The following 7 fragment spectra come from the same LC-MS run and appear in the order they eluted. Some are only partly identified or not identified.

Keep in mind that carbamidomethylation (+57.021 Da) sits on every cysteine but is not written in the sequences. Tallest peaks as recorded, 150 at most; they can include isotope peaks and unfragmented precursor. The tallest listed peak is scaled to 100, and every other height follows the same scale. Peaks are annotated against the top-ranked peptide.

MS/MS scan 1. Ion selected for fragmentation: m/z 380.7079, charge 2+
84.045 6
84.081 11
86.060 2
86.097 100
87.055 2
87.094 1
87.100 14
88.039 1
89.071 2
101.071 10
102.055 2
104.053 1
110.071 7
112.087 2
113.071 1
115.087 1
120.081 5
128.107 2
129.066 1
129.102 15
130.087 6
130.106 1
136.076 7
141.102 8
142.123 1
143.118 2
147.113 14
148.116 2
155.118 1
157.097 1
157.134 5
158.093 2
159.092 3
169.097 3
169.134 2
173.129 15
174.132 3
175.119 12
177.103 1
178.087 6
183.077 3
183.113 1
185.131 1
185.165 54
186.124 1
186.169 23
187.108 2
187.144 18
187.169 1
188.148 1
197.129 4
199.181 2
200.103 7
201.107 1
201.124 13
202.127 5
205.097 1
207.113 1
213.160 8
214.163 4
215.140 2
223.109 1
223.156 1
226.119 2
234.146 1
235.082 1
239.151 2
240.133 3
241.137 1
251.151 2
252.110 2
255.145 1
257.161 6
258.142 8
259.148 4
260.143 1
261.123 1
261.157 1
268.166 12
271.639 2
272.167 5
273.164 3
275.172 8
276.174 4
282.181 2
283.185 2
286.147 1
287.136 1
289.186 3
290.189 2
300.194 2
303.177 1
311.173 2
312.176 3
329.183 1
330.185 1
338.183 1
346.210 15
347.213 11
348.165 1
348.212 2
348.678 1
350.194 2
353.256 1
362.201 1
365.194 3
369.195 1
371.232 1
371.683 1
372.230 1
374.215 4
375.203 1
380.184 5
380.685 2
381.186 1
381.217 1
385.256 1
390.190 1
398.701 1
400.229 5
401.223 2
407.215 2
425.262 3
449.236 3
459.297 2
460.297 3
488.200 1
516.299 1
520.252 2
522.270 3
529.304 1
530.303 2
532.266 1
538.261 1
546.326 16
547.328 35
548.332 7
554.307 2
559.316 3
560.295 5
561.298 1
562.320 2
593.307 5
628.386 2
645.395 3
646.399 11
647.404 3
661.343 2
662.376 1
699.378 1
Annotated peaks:
* 175.119 = y1
* 303.177 = y3
* 374.215 = y4
* 560.295 = y5
* 661.343 = y6
* 201.124 = b2
* 158.093 = y1-NH3
* 183.113 = b2-H2O
* 369.195 = b3-H2O
* 173.129 = a2
* 112.087 = immonium R-NH3
* 159.092 = immonium W
* 174.132 = a2 iso1
* 561.298 = y5 iso1
Top hit: VTWAGAR
Confidence: 0.85
Cleavages seen: 5 of 6
Protein: DnaJ-3 (100302617, C7AQZ1)
Probable second peptide in the scan: LVSIAQK [z=2] - y1 147.113, b2 213.160, y2 275.172, b3 300.194, y3 346.210, y5 546.326, y6 645.395

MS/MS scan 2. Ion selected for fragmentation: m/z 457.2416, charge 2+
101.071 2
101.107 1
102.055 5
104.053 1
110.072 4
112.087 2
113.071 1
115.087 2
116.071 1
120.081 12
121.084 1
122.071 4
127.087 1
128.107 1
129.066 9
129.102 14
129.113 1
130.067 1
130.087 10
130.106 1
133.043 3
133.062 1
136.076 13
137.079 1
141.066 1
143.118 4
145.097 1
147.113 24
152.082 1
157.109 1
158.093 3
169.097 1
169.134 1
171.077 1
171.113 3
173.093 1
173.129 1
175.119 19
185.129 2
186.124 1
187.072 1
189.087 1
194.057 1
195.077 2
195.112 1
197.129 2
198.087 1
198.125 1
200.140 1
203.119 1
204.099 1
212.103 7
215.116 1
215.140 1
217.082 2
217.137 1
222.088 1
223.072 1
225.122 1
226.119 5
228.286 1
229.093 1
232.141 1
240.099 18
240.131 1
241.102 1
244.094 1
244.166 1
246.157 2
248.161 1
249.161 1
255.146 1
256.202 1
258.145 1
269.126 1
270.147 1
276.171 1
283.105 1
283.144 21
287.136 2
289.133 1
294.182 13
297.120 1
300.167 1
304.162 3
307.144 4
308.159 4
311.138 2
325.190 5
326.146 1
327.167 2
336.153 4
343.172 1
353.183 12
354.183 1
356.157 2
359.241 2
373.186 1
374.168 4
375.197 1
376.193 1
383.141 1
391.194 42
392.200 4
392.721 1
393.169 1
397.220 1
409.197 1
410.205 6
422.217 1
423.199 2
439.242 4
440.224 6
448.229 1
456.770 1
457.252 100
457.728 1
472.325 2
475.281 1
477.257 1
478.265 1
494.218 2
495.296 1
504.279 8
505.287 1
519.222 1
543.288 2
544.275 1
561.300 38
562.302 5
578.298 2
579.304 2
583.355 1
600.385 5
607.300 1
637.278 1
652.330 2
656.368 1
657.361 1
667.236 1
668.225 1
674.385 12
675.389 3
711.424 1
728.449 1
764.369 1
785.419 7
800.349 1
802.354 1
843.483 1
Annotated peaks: nothing assigned
Top hit: unidentified

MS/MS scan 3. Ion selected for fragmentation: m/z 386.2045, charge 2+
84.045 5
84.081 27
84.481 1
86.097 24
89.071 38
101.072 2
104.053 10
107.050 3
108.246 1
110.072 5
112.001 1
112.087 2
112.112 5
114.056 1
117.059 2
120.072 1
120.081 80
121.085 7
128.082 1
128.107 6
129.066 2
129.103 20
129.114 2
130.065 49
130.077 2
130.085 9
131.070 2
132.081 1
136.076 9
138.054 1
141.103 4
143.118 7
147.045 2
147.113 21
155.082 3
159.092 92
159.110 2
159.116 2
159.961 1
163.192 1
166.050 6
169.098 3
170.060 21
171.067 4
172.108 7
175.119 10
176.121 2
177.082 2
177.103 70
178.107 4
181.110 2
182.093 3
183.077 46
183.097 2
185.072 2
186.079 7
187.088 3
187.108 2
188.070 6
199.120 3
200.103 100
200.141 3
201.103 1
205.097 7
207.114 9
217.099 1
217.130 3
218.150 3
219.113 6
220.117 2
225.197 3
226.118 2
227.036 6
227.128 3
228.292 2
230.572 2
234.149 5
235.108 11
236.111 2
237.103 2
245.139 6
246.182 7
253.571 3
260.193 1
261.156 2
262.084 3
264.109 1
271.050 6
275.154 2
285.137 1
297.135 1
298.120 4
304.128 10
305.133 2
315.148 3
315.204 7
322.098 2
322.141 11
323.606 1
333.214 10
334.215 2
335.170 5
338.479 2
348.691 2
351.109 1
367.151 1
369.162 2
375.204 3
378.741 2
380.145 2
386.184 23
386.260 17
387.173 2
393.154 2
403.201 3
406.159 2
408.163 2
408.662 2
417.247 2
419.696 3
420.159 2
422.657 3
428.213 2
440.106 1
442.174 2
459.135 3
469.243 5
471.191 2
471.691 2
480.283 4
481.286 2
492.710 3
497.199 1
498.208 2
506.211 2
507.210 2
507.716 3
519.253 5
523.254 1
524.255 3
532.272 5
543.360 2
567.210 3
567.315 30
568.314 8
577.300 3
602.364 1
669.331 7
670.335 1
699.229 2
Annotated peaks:
* 147.113 = y1
* 246.182 = y2
* 333.214 = y3
* 480.283 = y4
* 567.315 = y5
* 205.097 = b2
* 129.103 = y1-H2O
* 130.085 = y1-NH3
* 315.204 = y3-H2O
* 275.154 = y5-H2O++
* 348.691 = y6-H2O++
* 187.088 = b2-H2O
* 177.103 = a2
* 304.128 = internal-SFS-H2O
* 322.141 = internal-SFS
* 84.081 = immonium K-NH3
* 120.081 = immonium F
* 121.085 = immonium F iso1
* 178.107 = a2 iso1
* 305.133 = internal-SFS-H2O iso1
* 334.215 = y3 iso1
* 481.286 = y4 iso1
* 568.314 = y5 iso1
Top hit: GFSFSVK
Confidence: 0.80

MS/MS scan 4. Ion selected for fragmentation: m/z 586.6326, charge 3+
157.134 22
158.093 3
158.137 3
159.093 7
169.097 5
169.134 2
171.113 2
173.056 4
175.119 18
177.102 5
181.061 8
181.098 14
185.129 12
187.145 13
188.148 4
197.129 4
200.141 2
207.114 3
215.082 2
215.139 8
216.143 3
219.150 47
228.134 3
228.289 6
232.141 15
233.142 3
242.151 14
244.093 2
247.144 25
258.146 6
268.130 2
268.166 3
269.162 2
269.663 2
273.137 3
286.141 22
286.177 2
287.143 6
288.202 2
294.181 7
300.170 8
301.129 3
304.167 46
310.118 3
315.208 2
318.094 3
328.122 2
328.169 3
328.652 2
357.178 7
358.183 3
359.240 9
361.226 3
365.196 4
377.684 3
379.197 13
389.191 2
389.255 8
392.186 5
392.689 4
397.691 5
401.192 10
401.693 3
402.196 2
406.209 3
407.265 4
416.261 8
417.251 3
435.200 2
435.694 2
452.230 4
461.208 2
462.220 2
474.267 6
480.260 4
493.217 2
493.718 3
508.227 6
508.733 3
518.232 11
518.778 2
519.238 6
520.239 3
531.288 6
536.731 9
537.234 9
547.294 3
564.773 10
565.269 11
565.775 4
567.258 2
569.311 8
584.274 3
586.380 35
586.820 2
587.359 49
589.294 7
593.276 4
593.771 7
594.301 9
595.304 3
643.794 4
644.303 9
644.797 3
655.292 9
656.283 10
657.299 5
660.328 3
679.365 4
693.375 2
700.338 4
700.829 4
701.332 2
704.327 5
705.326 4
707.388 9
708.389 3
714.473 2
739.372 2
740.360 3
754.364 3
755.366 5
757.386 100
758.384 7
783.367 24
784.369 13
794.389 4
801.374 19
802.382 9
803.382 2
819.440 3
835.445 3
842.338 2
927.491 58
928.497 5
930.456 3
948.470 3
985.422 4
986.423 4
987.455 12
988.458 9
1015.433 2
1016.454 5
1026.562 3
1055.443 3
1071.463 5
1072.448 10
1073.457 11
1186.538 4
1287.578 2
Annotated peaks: nothing assigned
Top hit: unknown
Seems to contain ions of: FVGLPEDQIR [z=2] - y1 175.119, b2 247.144, y2 288.202, b3 304.167, y3 416.261, b4 417.251, y4 531.288, y5 660.328, y6 757.386, y8 927.491, y9 1026.562

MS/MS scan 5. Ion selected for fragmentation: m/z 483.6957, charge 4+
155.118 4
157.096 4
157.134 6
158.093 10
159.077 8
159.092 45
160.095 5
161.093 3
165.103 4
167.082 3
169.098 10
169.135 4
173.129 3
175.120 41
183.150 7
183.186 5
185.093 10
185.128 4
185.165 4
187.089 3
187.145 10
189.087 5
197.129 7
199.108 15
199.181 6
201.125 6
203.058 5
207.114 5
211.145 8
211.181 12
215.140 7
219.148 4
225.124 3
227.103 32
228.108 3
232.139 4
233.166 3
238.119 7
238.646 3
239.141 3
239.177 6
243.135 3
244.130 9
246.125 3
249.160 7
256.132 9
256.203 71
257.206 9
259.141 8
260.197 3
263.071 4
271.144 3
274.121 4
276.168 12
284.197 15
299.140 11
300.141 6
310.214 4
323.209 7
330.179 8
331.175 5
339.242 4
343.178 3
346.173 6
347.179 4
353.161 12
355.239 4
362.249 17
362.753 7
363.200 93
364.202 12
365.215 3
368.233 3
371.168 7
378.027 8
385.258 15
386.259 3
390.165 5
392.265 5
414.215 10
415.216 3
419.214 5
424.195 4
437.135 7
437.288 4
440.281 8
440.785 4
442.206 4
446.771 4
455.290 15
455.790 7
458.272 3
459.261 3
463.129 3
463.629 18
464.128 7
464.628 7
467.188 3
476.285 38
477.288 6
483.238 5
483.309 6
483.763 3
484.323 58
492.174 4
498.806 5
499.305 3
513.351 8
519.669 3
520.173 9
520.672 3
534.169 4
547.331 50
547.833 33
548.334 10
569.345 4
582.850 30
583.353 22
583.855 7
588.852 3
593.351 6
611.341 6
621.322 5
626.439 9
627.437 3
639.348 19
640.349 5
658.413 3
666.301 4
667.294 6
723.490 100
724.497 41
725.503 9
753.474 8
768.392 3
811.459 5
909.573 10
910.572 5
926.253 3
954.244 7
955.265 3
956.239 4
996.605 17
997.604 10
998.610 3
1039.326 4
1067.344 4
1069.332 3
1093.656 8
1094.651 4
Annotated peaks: nothing assigned
Top hit: unassigned

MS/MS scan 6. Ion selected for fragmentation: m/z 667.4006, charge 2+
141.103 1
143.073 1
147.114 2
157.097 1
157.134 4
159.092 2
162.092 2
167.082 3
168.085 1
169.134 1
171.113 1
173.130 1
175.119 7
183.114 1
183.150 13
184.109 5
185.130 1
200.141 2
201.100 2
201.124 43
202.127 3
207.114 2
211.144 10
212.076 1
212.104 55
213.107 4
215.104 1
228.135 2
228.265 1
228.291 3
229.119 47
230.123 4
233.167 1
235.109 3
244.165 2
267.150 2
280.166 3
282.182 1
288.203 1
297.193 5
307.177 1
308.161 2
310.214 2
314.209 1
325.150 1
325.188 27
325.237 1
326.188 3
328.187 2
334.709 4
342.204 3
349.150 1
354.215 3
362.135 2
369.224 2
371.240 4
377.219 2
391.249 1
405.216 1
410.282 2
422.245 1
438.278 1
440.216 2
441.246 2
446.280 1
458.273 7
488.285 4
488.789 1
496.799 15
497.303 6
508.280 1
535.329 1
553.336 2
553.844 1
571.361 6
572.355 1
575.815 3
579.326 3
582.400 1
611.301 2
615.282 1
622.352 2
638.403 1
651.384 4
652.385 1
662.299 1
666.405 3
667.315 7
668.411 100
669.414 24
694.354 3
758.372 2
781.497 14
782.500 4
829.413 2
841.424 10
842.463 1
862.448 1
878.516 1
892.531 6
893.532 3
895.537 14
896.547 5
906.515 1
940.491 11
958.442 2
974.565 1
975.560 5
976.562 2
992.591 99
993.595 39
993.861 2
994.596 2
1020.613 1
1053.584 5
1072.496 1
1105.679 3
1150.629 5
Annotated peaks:
* 175.119 = y1
* 371.240 = y3
* 458.273 = y4
* 571.361 = y5
* 334.709 = y6++
* 781.497 = y7
* 391.249 = y7++
* 895.537 = y8
* 992.591 = y9
* 496.799 = y9++
* 1105.679 = y10
* 553.336 = y10++
* 229.119 = b2
* 342.204 = b3
* 354.215 = y3-NH3
* 441.246 = y4-NH3
* 651.384 = y6-NH3
* 878.516 = y8-NH3
* 975.560 = y9-NH3
* 488.285 = y9-NH3++
* 201.124 = a2
* 314.209 = a3
* 183.150 = internal-LP-CO
* 184.109 = internal-PN-CO
* 200.141 = internal-NL-CO
* 211.144 = internal-LP
* 212.104 = internal-PN
* 228.135 = internal-NL
* 325.188 = internal-LPN
* 202.127 = a2 iso1
* 213.107 = internal-PN iso1
* 230.123 = b2 iso1
* 326.188 = internal-LPN iso1
* 488.789 = y9-NH3++ iso1
* 497.303 = y9++ iso1
* 652.385 = y6-NH3 iso1
* 782.500 = y7 iso1
* 896.547 = y8 iso1
* 976.562 = y9-NH3 iso1
* 993.595 = y9 iso1
* 994.596 = y9 iso2
Top hit: DLLPNLPISPVR
Confidence: 0.90
Cleavages seen: 9 of 11
Protein: FAD dependent oxidoreductase domain-containing protein (A0A8R1WMU2)

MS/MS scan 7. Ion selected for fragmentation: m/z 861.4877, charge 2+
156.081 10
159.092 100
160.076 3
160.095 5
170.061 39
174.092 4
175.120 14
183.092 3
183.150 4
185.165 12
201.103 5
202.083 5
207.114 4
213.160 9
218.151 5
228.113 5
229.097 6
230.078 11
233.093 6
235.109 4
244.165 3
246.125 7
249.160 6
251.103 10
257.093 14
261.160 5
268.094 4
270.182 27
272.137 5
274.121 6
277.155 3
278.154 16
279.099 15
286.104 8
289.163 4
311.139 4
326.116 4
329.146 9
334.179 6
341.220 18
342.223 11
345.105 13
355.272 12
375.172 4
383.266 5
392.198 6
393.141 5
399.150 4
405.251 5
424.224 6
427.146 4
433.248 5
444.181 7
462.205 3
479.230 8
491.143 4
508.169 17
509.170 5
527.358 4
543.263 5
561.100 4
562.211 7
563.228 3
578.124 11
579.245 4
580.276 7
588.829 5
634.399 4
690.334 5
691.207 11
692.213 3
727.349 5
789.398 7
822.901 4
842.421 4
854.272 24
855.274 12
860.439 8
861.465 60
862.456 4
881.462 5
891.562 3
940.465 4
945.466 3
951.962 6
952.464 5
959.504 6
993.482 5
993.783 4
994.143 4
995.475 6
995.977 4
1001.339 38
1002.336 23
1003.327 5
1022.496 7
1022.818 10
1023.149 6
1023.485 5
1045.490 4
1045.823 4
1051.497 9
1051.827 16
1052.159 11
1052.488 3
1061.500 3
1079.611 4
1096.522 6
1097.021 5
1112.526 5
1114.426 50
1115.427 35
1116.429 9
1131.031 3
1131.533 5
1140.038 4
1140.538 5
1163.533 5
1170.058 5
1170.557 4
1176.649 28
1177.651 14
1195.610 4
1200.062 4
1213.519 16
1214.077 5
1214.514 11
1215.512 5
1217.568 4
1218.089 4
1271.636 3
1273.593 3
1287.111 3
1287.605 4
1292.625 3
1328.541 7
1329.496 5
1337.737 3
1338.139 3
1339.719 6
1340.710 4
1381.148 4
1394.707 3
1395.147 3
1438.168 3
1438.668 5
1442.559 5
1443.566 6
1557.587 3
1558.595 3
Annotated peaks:
* 218.151 = y2
* 634.399 = y6
* 1176.649 = y12
* 588.829 = y12++
* 1339.719 = y13
* 213.160 = b2
* 270.182 = b3
* 383.266 = b4
* 185.165 = a2
* 355.272 = a4
* 1177.651 = y12 iso1
Top hit: IVGLYPGTGMVFVAVAK
Confidence: 0.55

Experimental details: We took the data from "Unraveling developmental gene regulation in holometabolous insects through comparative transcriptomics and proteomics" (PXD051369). Sample: Bombyx mori. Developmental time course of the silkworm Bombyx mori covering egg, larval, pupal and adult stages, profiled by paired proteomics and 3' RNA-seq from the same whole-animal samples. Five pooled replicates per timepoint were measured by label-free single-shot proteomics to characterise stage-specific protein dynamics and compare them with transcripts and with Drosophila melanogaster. Conditions of this sample: material: whole animal; time: pupa, day 3 post-pupation; stage: pupa. Digestion enzyme: trypsin. Acquisition: HCD on Orbitrap Exploris 480.